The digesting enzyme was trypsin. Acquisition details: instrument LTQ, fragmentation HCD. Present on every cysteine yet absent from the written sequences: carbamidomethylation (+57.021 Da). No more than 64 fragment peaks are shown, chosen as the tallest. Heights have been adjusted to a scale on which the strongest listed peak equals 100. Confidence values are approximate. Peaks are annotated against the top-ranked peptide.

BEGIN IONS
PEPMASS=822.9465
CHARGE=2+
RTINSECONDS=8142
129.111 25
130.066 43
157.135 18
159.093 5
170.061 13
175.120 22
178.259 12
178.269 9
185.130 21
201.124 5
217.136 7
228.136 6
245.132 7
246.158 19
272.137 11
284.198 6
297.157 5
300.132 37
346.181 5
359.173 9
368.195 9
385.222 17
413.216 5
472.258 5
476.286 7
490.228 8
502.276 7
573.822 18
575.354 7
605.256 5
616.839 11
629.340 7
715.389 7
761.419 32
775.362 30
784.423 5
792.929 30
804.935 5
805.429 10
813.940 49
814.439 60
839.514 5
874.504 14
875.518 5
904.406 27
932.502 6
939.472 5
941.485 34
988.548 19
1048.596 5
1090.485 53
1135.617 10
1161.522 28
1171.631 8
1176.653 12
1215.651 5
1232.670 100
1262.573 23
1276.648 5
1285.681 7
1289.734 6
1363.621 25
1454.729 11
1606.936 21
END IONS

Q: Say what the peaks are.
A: y1+ +R 175.12, y4+ +TVT 476.29, y5+ +V 575.35, y7+ +GE 761.42, y8+ +L 874.50, y9+ +N 988.55, y10+ +F 1135.62, y11+ +P 1232.67, y11++ 616.84, b3+ +IGG 228.14, b6+ +GGA 413.22, b11+ 941.49, y11-NH3+ 1215.65, a6+ 385.22, precursor-H2O++ 813.94, internal-PFN 359.17, internal-PFNL 472.26, precursor-H2O++ M+1 814.44

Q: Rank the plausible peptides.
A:
1) IGGGGAPFNLGEVTVTR, 0.90
Likely co-fragmented peptide: LAVTTAWEGLDEDAR [z=2] - b2+ 185.13, y2+ 246.16, b3+ 284.20, y4+ 490.23, y5+ 605.26, y7+ 775.36, y8+ 904.41, y9+ 1090.49, y10+ 1161.52, y11+ 1262.57, y12+ 1363.62